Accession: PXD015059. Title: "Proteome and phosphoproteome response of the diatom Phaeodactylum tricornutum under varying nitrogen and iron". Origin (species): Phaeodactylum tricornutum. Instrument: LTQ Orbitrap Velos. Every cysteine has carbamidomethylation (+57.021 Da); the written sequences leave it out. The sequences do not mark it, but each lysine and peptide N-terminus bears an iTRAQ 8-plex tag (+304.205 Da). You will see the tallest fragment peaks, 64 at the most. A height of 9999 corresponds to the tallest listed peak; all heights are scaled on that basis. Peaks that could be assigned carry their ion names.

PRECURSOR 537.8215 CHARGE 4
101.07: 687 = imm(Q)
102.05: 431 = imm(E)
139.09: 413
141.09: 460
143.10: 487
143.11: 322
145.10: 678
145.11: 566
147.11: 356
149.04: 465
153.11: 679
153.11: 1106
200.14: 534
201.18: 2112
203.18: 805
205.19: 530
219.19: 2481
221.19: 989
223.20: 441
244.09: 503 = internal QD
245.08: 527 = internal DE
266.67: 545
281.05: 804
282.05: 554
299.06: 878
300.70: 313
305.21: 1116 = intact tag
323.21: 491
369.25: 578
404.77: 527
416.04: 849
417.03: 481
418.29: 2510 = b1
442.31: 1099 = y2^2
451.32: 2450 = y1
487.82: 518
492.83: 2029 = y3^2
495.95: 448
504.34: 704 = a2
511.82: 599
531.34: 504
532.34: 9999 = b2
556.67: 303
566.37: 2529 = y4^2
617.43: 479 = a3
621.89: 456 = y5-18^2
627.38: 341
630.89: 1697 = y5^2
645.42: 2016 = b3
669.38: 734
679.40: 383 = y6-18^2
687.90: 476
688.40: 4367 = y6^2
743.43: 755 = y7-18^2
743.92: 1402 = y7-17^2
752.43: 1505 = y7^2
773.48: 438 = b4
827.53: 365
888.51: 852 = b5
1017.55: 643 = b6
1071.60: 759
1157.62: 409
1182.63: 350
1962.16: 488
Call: LNIQDEFTKK (99%)
Formula: C76[13C]21H162N23[15N]3O27
Precursor error: -6.9 ppm
Matched intensity: 61%
Stretches of unproven order: none